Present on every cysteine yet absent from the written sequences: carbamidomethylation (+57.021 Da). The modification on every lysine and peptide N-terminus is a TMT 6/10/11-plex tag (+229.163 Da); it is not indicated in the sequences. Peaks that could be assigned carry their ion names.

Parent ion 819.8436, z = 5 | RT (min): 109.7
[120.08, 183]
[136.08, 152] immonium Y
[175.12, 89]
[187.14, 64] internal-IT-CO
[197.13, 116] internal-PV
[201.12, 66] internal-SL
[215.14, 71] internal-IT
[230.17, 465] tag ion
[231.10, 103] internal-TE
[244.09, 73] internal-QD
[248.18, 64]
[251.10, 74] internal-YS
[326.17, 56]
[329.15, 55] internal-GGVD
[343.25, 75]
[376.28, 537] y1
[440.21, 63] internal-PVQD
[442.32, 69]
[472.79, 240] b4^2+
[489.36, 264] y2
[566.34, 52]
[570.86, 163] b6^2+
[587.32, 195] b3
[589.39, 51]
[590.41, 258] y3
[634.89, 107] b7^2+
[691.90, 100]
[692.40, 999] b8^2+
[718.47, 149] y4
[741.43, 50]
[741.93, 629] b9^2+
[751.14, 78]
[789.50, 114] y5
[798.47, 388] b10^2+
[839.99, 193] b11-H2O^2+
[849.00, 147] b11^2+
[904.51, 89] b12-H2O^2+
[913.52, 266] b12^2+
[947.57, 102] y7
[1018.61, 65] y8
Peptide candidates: {"ELDKPVQDVITELTAGGVDYSLDCAGTAQTLK": 0.98}
Modified residues: only the fixed ones | Molecular formula: C170[13C]12H299N40[15N]3O60S | Matched intensity: 88% | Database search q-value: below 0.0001 | Precursor neutral mass: 4094.182 Da | Order not shown by the fragments: E1-D3, P5-V6, L13-C24, G26-T27

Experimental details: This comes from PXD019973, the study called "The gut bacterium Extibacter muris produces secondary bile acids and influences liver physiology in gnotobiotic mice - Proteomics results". The sample is from Mus musculus. The sample: material: liver. Protein cleavage by trypsin. Data were collected on Q Exactive HF.